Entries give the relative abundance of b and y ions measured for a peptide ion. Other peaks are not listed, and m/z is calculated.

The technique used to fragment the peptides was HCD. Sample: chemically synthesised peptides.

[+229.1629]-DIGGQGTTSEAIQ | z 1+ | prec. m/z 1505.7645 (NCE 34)
	147.076[6] (y1)
	260.160[4] (y2)
	345.197[100] (b1)
	458.281[48] (b2)
	515.303[36] (b3)
	572.324[37] (b4)
	700.383[58] (b5)
	757.404[38] (b6)
	858.452[37] (b7)
	959.500[33] (b8)
	1046.532[26] (b9)
	1048.491[1] (y11)
	1175.574[84] (b10)
	1246.611[74] (b11)
	1359.695[28] (b12)

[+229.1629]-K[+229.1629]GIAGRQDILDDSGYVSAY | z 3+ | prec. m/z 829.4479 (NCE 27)
	182.081[41] (y1)
	253.118[25] (y2)
	340.150[16] (y3)
	414.789[2] (b4(2+))
	439.219[6] (y4)
	587.428[1] (b1)
	642.893[18] (b8(2+))
	699.435[5] (b9(2+))
	755.977[8] (b10(2+))
	813.491[24] (b11(2+))
	871.004[31] (b12(2+))
	914.520[8] (b13(2+))
	943.031[59] (b14(2+))
	1024.562[100] (b15(2+))
	1074.097[52] (b16(2+))
	1117.613[22] (b17(2+))
	1153.131[11] (b18(2+))

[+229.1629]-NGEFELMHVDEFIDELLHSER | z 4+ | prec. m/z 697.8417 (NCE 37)
	175.119[32] (y1)
	264.630[43] (y4(2+))
	304.162[8] (y2)
	321.172[11] (y5(2+))
	344.213[6] (b1)
	377.714[3] (y6(2+))
	391.194[56] (y3)
	401.235[5] (b2)
	442.235[3] (y7(2+))
	499.749[3] (y8(2+))
	528.253[100] (y4)
	530.277[35] (b3)
	556.291[2] (y9(2+))
	580.285[13] (y14(3+))
	594.289[52] (b8(2+))
	629.825[6] (y10(2+))
	641.337[64] (y5)
	643.824[23] (b9(2+))
	677.346[27] (b4)
	694.346[2] (y11(2+))
	701.337[59] (b10(2+))
	751.860[19] (y12(2+))
	754.421[25] (y6)
	765.858[80] (b11(2+))
	801.394[1] (y13(2+))
	806.388[88] (b5)
	839.393[37] (b12(2+))
	869.923[2] (y14(2+))
	883.463[24] (y7)
	895.935[6] (b13(2+))
	919.472[71] (b6)
	953.448[29] (b14(2+))
	998.490[43] (y8)
	1017.969[8] (b15(2+))
	1050.513[72] (b7)
	1074.511[1] (b16(2+))
	1111.574[12] (y9)
	1187.572[6] (b8)
	1258.643[6] (y10)
	1286.640[1] (b9)
	1387.685[3] (y11)
	1502.712[7] (y12)
	1601.781[2] (y13)